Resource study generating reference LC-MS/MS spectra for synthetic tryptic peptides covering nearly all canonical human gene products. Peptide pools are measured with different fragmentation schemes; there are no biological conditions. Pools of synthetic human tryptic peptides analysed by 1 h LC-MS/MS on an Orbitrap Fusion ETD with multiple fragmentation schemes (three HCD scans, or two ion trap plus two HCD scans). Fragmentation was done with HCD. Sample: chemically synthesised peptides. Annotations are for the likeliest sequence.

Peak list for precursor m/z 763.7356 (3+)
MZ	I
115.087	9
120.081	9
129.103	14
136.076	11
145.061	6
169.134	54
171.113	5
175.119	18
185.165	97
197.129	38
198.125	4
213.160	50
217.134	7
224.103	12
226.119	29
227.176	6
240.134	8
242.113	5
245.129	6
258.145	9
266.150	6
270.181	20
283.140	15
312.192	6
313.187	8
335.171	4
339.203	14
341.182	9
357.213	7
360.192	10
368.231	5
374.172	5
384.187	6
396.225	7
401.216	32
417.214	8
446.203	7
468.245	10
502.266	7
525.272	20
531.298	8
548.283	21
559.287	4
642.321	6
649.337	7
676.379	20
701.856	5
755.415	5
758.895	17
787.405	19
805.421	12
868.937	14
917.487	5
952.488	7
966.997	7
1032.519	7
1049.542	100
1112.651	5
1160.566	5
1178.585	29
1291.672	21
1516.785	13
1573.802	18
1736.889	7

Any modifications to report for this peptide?
Modifications to report: none.

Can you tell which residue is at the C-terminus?
Arginine (R)

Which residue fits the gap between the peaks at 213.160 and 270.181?
Taking the difference yields 57.021, in agreement with glycine (G), residue mass 57.021.

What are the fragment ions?
y_1+ = 175.119; y_3+ = 401.216; y_4+ = 548.283; y_5+ = 676.379; y_6+ = 805.421; y_7+ = 952.488; y_8+ = 1049.542; y_8++ = 525.272; y_9+ = 1178.585; y_10+ = 1291.672; y_12+ = 1516.785; y_12++ = 758.895; y_13+ = 1573.802; y_13++ = 787.405; y_14++ = 868.937; y_16++ = 966.997; b_2+ = 213.160; b_3+ = 270.181; b_4+ = 357.213; y_3-NH3+ = 384.187; y_8-NH3+ = 1032.519; y_9-H2O+ = 1160.566; y_11-NH3++ = 701.856; b_4-H2O+ = 339.203; b_8-H2O+ = 755.415; a_2+ = 185.165; int. GS = 145.061; int. PV-CO = 169.134; int. LG = 171.113; int. PV = 197.129; int. PQ-CO = 198.125; int. PF-CO = 217.134; int. GSP-H2O = 224.103; int. PQ = 226.119; int. EK-H2O = 240.134; int. GSP = 242.113; int. PF = 245.129; int. EK = 258.145; int. GPQ = 283.140; int. GSPV = 341.182; int. PVY = 360.192; int. EPF = 374.172; int. GPQL = 396.225; int. PVYG = 417.214; int. YGPQ = 446.203; int. PQLE = 468.245; int. PFEK = 502.266; int. PVYGPQ = 642.321; int. PFEKF = 649.337; Imm-F = 120.081; Imm-Y = 136.076

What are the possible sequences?
  VLGSPVYGPQLEPFEKFPER, 0.99

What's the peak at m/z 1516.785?
For m/z 1516.785, the assignment is y_12+: the last 12 residues (PQLEPFEKFPER), charge 1+.

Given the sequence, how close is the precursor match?
The expected m/z is 763.7353, making the error +0.4 ppm.